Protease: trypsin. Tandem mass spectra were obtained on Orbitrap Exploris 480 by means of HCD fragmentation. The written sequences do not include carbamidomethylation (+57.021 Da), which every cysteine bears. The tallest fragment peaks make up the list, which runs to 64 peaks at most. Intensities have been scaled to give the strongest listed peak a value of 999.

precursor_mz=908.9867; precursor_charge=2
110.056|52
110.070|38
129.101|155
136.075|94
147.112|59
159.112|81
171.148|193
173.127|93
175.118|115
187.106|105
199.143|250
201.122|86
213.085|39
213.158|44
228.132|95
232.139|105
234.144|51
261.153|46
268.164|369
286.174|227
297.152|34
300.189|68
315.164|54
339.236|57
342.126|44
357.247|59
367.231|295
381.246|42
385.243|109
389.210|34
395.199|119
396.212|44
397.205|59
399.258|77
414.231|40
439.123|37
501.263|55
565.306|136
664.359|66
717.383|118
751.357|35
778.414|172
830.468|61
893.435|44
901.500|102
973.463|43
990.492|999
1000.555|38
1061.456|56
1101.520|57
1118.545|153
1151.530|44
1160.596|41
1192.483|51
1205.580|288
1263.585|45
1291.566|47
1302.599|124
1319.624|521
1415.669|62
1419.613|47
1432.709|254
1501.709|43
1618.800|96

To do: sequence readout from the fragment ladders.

Precursor: m/z 908.9867; charge: 2+; neutral mass: 1815.959 Da.

In the y series, reading runs from the C-terminus and begins at water plus a proton (19.018):
y1 175.118: +156.100 = R
y2 232.139: +57.021 = G
y3 395.199: +163.060 = Y
y5 565.306: +170.107 = a gap, perhaps A + V, or G + L/I
y7 778.414: +213.108 = a gap, perhaps G + R, or N + V
y8 893.435: +115.021 = D
y9 990.492: +97.057 = P
y10 1118.545: +128.053 = Q
y11 1205.580: +87.035 = S
y12 1319.624: +114.044 = N
y13 1432.709: +113.085 = L/I
y(n) 1618.800: +186.091 = a gap, perhaps W, or S + V
How far from the last y ion to MH+? 198.17 = an unassigned stretch

Starting from a proton (1.007), the b series reads from the N-terminus:
b2 199.143: +198.136 = perhaps V + V
b3 286.174: +87.031 = S
b4 385.243: +99.069 = V

From these steps alone: (198.136 Da)SVLNSQPD(213.108 Da)(170.107 Da)YGR. Leu and Ile weigh the same, so both are written L.

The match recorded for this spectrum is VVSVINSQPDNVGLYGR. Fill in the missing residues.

198.136: VV, 198.137 by calculation
213.108: NV, 213.111 by calculation
170.107: GL, 170.106 by calculation
The whole peptide comes to 1815.948 Da, against 1815.959 measured.

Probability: 90%
Peak identities: 136.08 Y immonium; 159.11 int VS-CO; 171.15 a(2); 175.12 y(1); 187.11 int VS; 199.14 b(2); 213.09 int PD; 213.16 int VI; 228.13 int IN; 232.14 y(2); 268.16 b(3)-H2O; 286.17 b(3); 300.19 int SVI; 357.25 a(4); 367.23 b(4)-H2O; 385.24 b(4); 395.20 y(3); 399.26 int VSVI; 414.23 int SVIN; 565.31 y(5); 778.41 y(7); 893.44 y(8); 973.46 y(9)-NH3; 990.49 y(9); 1101.52 y(10)-NH3; 1118.55 y(10); 1205.58 y(11); 1302.60 y(12)-NH3; 1319.62 y(12); 1415.67 y(13)-NH3; 1432.71 y(13); 1618.80 y(15)
Likely also present: SLNPDECVAIGASIQGGK (2+, m/z 908.45): 147.11 y(1); 201.12 b(2); 261.15 y(3); 315.16 b(3); 389.21 y(4); 717.38 y(8); 830.47 y(9); 901.50 y(10); 1160.60 y(12)